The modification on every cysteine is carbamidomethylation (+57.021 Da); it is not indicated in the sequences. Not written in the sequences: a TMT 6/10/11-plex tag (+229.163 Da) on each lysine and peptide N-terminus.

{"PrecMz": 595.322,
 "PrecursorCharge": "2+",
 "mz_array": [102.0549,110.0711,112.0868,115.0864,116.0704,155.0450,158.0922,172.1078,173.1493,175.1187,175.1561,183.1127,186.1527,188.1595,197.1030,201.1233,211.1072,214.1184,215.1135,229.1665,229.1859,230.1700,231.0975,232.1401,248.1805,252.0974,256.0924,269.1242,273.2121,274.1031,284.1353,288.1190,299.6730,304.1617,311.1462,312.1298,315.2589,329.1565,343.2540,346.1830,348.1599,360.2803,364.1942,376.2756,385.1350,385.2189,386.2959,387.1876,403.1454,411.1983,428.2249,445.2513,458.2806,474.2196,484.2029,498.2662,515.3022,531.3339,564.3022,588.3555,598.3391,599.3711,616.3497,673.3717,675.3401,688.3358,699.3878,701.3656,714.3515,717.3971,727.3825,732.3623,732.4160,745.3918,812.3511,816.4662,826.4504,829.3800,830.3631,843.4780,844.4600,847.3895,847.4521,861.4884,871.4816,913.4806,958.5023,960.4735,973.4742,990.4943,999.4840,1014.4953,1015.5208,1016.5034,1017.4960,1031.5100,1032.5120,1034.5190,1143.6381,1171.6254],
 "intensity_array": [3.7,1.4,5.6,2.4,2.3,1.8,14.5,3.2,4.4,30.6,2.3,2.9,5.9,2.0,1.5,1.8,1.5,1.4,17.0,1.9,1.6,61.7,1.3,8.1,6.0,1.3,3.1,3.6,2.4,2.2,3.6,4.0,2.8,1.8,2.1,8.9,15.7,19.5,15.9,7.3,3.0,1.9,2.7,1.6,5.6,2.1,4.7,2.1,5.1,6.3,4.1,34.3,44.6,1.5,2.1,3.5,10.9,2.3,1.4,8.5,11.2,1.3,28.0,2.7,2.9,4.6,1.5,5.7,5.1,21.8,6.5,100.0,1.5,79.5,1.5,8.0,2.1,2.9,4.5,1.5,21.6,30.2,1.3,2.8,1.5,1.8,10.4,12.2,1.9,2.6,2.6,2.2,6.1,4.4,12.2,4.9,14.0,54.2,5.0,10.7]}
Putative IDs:
  LDGTEVNGR - very strong, 99%
Modifications: only the fixed ones
Chemical formula: C46[13C]4H85N14[15N]O18
Calculated mass: 1188.6302 Da
Bonds covered: 8 of 8
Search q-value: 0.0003
Species: Mus musculus
Neutral mass: 1188.629 Da
Identified fragments:
ion	m/z
imm E	102.0549
imm R-NH3	112.0868
y1-NH3	158.0922
y1	175.1187
internal VN	214.1184
y2-NH3	215.1135
intact tag	230.1700
internal TE	231.0975
y2	232.1401
internal DGT-H2O	256.0924
internal DGT	274.1031
internal GTE	288.1190
a1	315.2589
y3-NH3	329.1565
b1	343.2540
y3	346.1830
internal GTEV	387.1876
internal DGTE	403.1454
y4-NH3	428.2249
y4	445.2513
b2	458.2806
b3	515.3022
a4	588.3555
b4-H2O	598.3391
b4	616.3497
y6	675.3401
y7-H2O	714.3515
a5	717.3971
b5-H2O	727.3825
y7	732.3623
b5	745.3918
a6	816.4662
b6-H2O	826.4504
y8-H2O	829.3800
y8-NH3	830.3631
b6	844.4600
y8	847.3895
b7	958.5023
b8	1015.5208

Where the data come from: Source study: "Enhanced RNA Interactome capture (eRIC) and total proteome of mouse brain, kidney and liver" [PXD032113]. This sample is of Mus musculus origin. The protease here was trypsin. The instrument was Orbitrap Fusion Lumos.